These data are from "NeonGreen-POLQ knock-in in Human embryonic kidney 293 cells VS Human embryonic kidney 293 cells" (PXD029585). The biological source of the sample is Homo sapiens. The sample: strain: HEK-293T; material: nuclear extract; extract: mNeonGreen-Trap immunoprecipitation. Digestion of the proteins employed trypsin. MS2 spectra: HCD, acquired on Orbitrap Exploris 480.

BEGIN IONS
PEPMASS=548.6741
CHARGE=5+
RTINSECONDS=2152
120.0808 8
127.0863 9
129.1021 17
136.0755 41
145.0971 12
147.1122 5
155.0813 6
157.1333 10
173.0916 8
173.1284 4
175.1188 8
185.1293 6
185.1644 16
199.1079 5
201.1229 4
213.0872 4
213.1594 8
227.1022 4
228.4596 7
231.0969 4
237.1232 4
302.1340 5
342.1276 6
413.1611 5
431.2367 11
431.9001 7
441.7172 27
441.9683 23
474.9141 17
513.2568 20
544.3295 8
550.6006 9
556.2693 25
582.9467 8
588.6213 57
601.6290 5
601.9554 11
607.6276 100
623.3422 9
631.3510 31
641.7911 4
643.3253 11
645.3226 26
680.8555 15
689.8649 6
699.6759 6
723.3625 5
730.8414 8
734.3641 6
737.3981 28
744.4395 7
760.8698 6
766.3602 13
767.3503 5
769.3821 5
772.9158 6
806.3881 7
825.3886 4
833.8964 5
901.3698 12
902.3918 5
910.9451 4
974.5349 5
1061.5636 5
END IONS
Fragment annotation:
| m/z | ion |
|---|---|
| 175.1188 | y1 |
| 431.9001 | y12+++ |
| 474.9141 | y13+++ |
| 769.3821 | y14++ |
| 513.2568 | y14+++ |
| 833.8964 | y15++ |
| 556.2693 | y15+++ |
| 588.6213 | y16+++ |
| 910.9451 | y17++ |
| 607.6276 | y17+++ |
| 645.3226 | y18+++ |
| 699.6759 | y19+++ |
| 723.3625 | y20+++ |
| 213.1594 | b2 |
| 643.3253 | b6 |
| 806.3881 | b7 |
| 760.8698 | y14-NH3++ |
| 825.3886 | y15-NH3++ |
| 185.1644 | a2 |
| 127.0863 | internal GP-CO |
| 155.0813 | internal GP |
| 199.1079 | internal TP |
| 213.0872 | internal ET-H2O |
| 227.1022 | internal PE |
| 231.0969 | internal ET |
| 302.1340 | internal TEA |
| 342.1276 | internal PED |
| 136.0755 | imm. Y |
Peptide: IVETEAYLGPEDEAAHSRGGRQTPR [near certain]
Mods: none
Formula: C115H183N37O41
Calculated monoisotopic mass: 2738.3372 Da
Bond coverage: 11 of 24
Precursor neutral mass: 2738.334 Da
Order taken from the database: I1-V2, E3-E5, A14-P24
Probable co-eluting peptide: LADM[+15.9949]HSTEISLQQR, 3+, precursor 548.94. Ions: b2 185.1293, y3 431.2367, y5 631.3510, y6 744.4395, b8 901.3698, y9 1061.5636